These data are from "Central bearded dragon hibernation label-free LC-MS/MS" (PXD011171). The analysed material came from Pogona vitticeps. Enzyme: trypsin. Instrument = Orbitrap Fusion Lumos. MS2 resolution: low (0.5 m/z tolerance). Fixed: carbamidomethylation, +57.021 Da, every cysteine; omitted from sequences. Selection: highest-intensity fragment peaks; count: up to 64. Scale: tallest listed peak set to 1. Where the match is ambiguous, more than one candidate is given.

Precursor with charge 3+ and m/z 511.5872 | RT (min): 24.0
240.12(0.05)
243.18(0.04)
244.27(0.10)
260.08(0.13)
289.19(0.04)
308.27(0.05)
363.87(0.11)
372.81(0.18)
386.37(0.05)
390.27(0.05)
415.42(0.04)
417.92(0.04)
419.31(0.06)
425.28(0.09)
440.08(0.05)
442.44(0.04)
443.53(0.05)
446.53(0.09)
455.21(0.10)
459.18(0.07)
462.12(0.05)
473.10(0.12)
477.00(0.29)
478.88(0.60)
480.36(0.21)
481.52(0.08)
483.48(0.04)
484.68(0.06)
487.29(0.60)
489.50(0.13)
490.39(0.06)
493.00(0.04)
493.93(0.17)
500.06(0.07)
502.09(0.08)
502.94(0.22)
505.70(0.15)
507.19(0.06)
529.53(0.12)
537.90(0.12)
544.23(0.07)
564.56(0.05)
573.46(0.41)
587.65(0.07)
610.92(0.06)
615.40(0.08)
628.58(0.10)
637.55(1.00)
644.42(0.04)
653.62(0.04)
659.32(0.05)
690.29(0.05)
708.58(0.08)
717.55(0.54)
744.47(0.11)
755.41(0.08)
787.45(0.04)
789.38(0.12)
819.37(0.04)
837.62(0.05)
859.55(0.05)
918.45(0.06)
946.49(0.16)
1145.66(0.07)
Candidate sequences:
1. VCKAQSDEKPQSR (near certain, 99%)
PTMs: only the fixed ones
Molecular formula: C61H105N21O23S
Monoisotopic mass: 1531.7413 Da
Backbone bonds with an ion: 10 of 12
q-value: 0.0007
Protein's organism: Pogona vitticeps
Order taken from the database: Q11-R13
Ions assigned:
244.27: y(4)^2
260.08: b(2)
308.27: y(5)^2
363.87: y(6)-H2O^2
372.81: y(6)^2
390.27: y(3)
459.18: b(4)
478.88: y(12)^3
487.29: y(4)
505.70: p-H2O^3
537.90: y(9)^2
573.46: y(10)^2
615.40: y(5)
628.58: y(11)-H2O^2
637.55: y(11)^2
717.55: y(12)^2
744.47: y(6)
789.38: b(7)
859.55: y(7)
918.45: b(8)
946.49: y(8)
1145.66: y(10)